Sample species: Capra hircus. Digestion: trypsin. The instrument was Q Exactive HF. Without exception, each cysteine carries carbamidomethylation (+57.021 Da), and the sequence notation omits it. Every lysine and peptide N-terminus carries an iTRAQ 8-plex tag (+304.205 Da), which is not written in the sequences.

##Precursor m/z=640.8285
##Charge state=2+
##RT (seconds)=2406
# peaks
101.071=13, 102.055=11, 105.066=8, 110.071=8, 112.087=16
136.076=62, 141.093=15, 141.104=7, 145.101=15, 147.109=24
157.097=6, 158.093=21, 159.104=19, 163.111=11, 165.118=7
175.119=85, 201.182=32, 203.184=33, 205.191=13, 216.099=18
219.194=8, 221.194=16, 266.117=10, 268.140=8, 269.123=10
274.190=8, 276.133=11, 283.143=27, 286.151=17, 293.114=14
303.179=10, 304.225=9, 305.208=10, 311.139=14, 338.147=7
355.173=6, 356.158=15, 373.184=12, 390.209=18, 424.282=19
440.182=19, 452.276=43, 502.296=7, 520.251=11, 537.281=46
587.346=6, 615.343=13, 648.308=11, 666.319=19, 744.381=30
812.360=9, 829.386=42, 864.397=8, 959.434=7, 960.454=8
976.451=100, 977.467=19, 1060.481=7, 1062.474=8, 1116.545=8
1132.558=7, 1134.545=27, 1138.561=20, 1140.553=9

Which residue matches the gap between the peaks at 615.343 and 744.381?
That is a gap of 129.038, so it matches glutamate (E) (residue mass 129.043).

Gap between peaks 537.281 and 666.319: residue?
The observed gap, 129.038, agrees with the residue mass of glutamate (E), 129.043.

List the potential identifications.
FYEFSQR [near certain, 99%]

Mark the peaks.
imm. Q	101.071
imm. E	102.055
imm. R-NH3	112.087
imm. Y	136.076
y1-NH3	158.093
y1	175.119
int SQ	216.099
y2-NH3	286.151
int YE	293.114
y2	303.179
y3-NH3	373.184
y3	390.209
a1	424.282
int YEF	440.182
b1	452.276
y4-NH3	520.251
y4	537.281
a2	587.346
b2	615.343
y5-H2O	648.308
y5	666.319
b3	744.381
y6-NH3	812.360
y6	829.386

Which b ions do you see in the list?
b1, b2 and b3.

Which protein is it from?
CYFIP related Rac1 interactor B (CYRIB, A0A452DRZ4), residues 93 to 99; number of other genes with the same peptide: 2.

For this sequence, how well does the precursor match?
The theoretical m/z is 640.8325, which gives an error of -6.2 ppm.

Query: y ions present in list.
y1, y2, y3, y4, y5 and y6.